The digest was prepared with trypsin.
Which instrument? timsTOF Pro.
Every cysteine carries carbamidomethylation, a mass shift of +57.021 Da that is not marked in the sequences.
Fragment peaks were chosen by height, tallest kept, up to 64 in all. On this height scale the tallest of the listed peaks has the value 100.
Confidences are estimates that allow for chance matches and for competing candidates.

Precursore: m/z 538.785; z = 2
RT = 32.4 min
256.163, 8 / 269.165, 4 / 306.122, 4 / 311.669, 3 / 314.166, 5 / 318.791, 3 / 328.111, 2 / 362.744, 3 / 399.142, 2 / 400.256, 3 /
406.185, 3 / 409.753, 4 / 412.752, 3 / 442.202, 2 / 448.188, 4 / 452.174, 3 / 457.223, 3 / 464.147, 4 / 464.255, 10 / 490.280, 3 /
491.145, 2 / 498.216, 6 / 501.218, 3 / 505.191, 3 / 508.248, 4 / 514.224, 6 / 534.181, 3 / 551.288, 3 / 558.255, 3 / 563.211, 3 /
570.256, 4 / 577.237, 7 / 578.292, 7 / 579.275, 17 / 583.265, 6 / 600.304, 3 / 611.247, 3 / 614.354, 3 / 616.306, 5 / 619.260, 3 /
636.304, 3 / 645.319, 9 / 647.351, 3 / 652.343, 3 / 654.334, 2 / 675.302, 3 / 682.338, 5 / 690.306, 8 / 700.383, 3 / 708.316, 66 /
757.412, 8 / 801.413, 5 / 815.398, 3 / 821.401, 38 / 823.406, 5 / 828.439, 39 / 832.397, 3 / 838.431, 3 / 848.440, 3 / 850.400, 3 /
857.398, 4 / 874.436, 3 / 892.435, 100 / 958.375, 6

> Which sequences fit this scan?
AIALEDM(ox)AVK (prob. 0.99)

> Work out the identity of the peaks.
256.163 is b3; 314.166 is int ALE; 505.191 is int LEDM(ox); 579.275 is y5; 690.306 is y6-18; 708.316 is y6; 821.401 is y7; 828.439 is y8-64; 892.435 is y8